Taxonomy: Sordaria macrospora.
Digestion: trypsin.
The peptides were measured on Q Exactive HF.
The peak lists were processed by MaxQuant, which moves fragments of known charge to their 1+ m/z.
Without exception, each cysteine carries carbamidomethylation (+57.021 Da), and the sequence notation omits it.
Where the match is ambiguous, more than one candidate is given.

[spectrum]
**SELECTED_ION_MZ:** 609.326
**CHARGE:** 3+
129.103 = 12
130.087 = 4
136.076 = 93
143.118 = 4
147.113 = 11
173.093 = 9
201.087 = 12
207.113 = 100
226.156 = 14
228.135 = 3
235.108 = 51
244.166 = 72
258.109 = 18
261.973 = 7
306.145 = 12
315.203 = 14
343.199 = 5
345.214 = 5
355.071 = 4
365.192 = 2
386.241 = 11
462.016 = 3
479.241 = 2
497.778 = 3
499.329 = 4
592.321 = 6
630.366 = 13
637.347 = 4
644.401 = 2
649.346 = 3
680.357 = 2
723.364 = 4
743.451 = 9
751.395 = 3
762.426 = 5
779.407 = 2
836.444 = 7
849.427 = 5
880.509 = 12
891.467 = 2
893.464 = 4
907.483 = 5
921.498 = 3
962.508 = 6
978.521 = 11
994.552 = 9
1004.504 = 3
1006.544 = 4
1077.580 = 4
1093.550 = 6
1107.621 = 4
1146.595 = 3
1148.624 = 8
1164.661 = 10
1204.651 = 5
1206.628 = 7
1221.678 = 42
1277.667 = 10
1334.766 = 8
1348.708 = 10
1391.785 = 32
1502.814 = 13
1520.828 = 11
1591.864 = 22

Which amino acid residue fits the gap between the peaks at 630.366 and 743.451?
A difference of 113.085 is observed; it matches leucine or isoleucine (L/I), residue mass 113.084.

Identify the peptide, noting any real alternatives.
AYAEGLGGLNHIMIAAPK
Assignment confidence: firm, 99%

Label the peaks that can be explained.
  147.11 y1 +K
  244.17 y2 +P
  315.20 y3 +A
  386.24 y4 +A
  499.33 y5 +I
  630.37 y6 +M
  743.45 y7 +I
  880.51 y8 +H
  994.55 y9 +N
  497.78 y9^2
  1164.66 y11 +GL
  1221.68 y12 +G
  1334.77 y13 +L
  1391.79 y14 +G
  1520.83 y15 +E
  1591.86 y16 +A
  235.11 b2 +AY
  306.15 b3 +A
  129.10 y1-H2O
  130.09 y1-NH3
  226.16 y2-H2O
  1204.65 y12-NH3
  1502.81 y15-H2O
  207.11 a2
  173.09 internal AE-CO
  201.09 internal AE
  228.14 internal LN
  258.11 internal AEG
  365.19 internal LNH
  136.08 immonium Y

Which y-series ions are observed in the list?
y1, y2, y3, y4, y5, y6, y7, y8, y9, y11, y12, y13, y14, y15 and y16.